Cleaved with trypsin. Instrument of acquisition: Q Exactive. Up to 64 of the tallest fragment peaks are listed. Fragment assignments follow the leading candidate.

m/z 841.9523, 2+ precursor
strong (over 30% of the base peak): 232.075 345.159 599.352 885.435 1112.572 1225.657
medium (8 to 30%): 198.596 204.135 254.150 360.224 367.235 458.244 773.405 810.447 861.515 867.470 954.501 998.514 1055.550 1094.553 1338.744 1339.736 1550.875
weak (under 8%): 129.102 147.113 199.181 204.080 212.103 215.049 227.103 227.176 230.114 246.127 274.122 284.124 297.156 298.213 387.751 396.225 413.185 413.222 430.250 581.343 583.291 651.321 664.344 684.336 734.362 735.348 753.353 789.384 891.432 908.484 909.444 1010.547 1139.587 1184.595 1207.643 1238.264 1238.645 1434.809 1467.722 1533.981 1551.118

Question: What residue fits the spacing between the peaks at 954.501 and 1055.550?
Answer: The difference is 101.049, which corresponds to threonine (T), residue mass 101.048.

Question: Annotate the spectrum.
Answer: 147.11 is y1 | 204.14 is y2 | 360.22 is y4 | 599.35 is y7 | 810.45 is y9 | 867.47 is y10 | 954.50 is y11 | 1055.55 is y12 | 1112.57 is y13 | 1225.66 is y14 | 1338.74 is y15 | 232.08 is b2 | 345.16 is b3 | 458.24 is b4 | 129.10 is y1-H2O | 1094.55 is y13-H2O | 1207.64 is y14-H2O | 1434.81 is y16-NH3 | 204.08 is a2 | 430.25 is a4 | 199.18 is internal IL-CO | 212.10 is internal PN | 227.18 is internal IL | 246.13 is internal C(cam)I-CO | 274.12 is internal C(cam)I | 297.16 is internal PAAG | 396.23 is internal PAAGV | 1339.74 is y15 isotope

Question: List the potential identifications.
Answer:
* AC(cam)ILIGTSGPNPAAGVGK - 0.99

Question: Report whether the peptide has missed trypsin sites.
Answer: There are none.